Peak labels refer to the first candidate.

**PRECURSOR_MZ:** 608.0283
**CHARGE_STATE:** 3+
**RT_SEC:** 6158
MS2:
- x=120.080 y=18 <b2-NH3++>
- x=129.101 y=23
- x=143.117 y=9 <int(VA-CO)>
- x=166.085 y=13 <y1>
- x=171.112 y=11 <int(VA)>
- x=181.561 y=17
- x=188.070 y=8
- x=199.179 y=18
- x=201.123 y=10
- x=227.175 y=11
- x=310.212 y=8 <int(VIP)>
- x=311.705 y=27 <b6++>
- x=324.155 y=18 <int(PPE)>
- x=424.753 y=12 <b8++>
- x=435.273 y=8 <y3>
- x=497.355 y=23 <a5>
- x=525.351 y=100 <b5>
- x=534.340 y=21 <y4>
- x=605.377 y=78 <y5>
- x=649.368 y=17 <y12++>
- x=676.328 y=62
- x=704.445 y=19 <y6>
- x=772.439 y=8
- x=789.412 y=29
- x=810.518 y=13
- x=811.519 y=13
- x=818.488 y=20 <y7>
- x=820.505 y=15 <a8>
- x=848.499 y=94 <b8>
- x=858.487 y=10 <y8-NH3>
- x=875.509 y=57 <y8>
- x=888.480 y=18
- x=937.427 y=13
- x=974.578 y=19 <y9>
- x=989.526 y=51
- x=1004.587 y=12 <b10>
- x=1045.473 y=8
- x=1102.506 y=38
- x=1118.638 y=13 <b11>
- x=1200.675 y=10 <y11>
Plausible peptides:
- VRGVIPPEVGNVAVRLF, 0.99
Error: +0.3 ppm; Share of listed intensity explained: 65%; Bond coverage: 10 of 16; From protein: Cytosolic endo-beta-N-acetylglucosaminidase (ENGASE, Q8NFI3); Location: 467-483; Observed mass: 1821.063 Da

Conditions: Sampled organism(s): Homo sapiens. Protease used: chymotrypsin. Measured on Orbitrap Eclipse (HCD).